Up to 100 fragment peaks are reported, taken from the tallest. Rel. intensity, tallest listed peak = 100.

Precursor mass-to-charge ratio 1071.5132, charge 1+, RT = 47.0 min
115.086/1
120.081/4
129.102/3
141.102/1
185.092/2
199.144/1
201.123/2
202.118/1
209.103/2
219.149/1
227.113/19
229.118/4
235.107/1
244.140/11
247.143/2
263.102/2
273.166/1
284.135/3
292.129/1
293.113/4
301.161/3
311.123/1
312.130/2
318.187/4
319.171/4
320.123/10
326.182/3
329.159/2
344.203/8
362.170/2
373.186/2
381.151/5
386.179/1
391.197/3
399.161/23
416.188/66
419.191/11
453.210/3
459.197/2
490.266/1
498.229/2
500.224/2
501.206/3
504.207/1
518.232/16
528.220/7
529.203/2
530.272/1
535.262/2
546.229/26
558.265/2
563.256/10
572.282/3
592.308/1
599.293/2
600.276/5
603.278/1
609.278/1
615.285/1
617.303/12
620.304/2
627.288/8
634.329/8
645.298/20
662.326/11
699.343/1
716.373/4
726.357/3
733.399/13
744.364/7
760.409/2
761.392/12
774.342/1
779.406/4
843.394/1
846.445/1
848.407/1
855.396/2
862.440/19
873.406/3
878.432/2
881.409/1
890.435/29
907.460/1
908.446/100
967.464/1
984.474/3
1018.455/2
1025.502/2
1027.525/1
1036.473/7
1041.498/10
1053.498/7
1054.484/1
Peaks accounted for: y2 +EY 311.123 | y8 984.474 | b2 +SR 244.140 | b3 +G 301.161 | b4 +D 416.188 | b5 +F 563.256 | b6 +V 662.326 | b7 +V 761.392 | b8 +E 890.435 | y2-H2O 293.113 | b4-NH3 399.161 | b5-NH3 546.229 | b6-NH3 645.298 | b7-NH3 744.364 | b8-NH3 873.406 | a3 273.166 | a5 535.262 | a6 634.329 | a7 733.399 | a8 862.440 | parent-H2O 1053.498 | parent-NH3 1054.484 | int(GDF) 320.123 | int(DFV) 362.170 | int(GDFV) 419.191 | imm. F 120.081
Putative peptide: SRGDFVVEY
Est. probability: 99%
Modifications: none | Intensity explained: 50% | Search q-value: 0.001 | Taxon: Homo sapiens | Observed mass: 1070.506 Da

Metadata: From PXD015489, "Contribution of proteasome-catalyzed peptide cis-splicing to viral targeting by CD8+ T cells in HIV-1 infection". Source organism: Homo sapiens. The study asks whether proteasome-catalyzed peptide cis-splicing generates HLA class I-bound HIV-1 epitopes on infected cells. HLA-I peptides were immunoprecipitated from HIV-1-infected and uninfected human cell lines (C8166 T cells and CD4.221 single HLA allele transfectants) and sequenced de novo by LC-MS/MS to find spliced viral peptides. Sample details: strain: C8166; material: T cell line cells; treatment: uninfected; extract: HLA class I-bound peptides (W6/32 immunoprecipitation). Proteolytic digestion was not part of the sample preparation. MS used: Orbitrap Fusion Lumos.